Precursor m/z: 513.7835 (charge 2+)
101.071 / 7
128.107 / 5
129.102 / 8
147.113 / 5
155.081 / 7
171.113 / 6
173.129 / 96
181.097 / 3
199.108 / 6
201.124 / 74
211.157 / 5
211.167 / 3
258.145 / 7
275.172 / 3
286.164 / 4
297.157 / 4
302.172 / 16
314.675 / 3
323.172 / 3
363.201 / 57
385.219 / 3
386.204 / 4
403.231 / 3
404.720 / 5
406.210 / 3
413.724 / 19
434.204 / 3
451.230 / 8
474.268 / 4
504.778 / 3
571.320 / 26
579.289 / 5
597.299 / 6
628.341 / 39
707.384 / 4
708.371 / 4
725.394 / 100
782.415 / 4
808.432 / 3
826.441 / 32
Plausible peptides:
- TVTPGPAQQK | confident
Modified residues: none; Elemental formula: C44H75N13O15; Mass error: +1.8 ppm; Bonds covered: 8 of 9; Measured neutral mass: 1025.552 Da; Residues the ladder does not order: T1-V2
Labelled peaks: immonium Q (101.071), y1-H2O (129.102), y1 (147.113), int PG (155.081), int TP-CO (171.113), a2 (173.129), int TP-H2O (181.097), int TP (199.108), b2 (201.124), y2-NH3 (258.145), y2 (275.172), y5^2 (286.164), int PAQ (297.157), b3 (302.172), y6^2 (314.675), int PGPA (323.172), y7^2 (363.201), y3-H2O (385.219), y3-NH3 (386.204), y3 (403.231), y8-H2O^2 (404.720), y8^2 (413.724), int PGPAQ (451.230), y4 (474.268), prec-H2O^2 (504.778), y5 (571.320), int PGPAQQ (579.289), y6 (628.341), y7-NH3 (708.371), y7 (725.394), y8-H2O (808.432), y8 (826.441)

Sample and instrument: The analysed material came from Homo sapiens. Recorded for this sample: material: stimulated saliva; extract: LysC and trypsin digest; method: nano-LC C18 reversed phase, Q Exactive HF, top12 DDA HCD. Fragment ions were generated by HCD.